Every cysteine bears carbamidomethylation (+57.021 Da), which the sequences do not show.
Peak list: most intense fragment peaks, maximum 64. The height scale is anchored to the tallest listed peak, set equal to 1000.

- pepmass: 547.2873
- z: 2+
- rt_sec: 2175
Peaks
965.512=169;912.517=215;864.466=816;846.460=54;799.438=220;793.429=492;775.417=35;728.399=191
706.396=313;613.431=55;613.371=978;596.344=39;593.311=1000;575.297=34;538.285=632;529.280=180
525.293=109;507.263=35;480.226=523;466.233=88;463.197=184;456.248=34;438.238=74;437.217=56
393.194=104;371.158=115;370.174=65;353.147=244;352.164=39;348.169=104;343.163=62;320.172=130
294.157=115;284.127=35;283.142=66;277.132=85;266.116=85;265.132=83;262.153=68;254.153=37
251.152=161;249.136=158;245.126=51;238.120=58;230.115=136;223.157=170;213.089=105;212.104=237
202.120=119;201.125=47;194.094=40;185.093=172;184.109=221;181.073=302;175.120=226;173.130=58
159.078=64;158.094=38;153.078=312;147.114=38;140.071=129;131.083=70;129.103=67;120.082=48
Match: QTASILSMSR (99%)
PTMs: none; Formula: C44H80N14O16S; Calculated mass: 1092.5597 Da; Mass error: +0.3 ppm; Matched intensity: 54%; Backbone bonds with an ion: 9 of 9; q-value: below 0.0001; Protein: GTP-binding protein 1 (LOC113504522, A0A7E5WPH0); Position in protein: 485-494; Taxon: Trichoplusia ni; Measured neutral mass: 1092.560 Da; Residues the ladder does not order: none
Peak annotations: 175.120 y1 | 262.153 y2 | 393.194 y3 | 480.226 y4 | 593.311 y5 | 706.396 y6 | 793.429 y7 | 864.466 y8 | 965.512 y9 | 230.115 b2 | 158.094 y1-NH3 | 245.126 y2-NH3 | 463.197 y4-NH3 | 575.297 y5-H2O | 775.417 y7-H2O | 846.460 y8-H2O | 212.104 b2-H2O | 213.089 b2-NH3 | 283.142 b3-H2O | 284.127 b3-NH3 | 370.174 b4-H2O | 371.158 b4-NH3 | 596.344 b6-H2O | 202.120 a2 | 538.285 precursor-H2O^2 | 131.083 int(AS-CO) | 159.078 int(AS) | 173.130 int(SI-CO) | 201.125 int(SI)

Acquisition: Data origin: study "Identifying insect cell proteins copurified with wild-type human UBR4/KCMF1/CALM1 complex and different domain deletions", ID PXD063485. The analysed material came from Trichoplusia ni. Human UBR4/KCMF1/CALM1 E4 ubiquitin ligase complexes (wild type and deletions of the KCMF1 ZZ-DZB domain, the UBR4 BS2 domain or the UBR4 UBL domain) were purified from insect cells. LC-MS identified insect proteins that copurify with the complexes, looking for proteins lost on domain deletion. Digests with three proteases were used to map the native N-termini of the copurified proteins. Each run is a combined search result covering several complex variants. enzyme=trypsin. Acquisition details: instrument Orbitrap Exploris 480, fragmentation HCD.